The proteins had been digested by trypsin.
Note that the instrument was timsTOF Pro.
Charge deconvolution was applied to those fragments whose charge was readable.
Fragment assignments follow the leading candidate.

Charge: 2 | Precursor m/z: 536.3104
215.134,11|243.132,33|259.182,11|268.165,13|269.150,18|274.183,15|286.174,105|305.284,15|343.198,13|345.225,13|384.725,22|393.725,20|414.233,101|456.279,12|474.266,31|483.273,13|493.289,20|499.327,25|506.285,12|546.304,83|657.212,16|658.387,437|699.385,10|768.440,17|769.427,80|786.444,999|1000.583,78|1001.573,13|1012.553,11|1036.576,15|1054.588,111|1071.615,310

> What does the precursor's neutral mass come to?
1070.606 Da, where the mass equals 2 times (m/z − 1.00728).

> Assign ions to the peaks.
786.444 y7 | 658.387 y6 | 1071.615 precursor | 286.174 b2 | 414.233 b3 | 1000.583 y8 | 474.266 y4 | 384.725 y7-H2O(2+) | 393.725 y7(2+) | 269.150 b2-NH3 | 768.440 y7-H2O | 274.183 y2 | 343.198 int(K(hib)Q) | 345.225 y3 | 268.165 b2-H2O | 456.279 int(K(hib)QI)

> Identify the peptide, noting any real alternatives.
AK(hib)QIAEAVR - 90%

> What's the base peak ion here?
That peak, m/z 786.444, is y7: the last 7 residues (QIAEAVR), charge 1+.

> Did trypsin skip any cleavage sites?
No site was missed.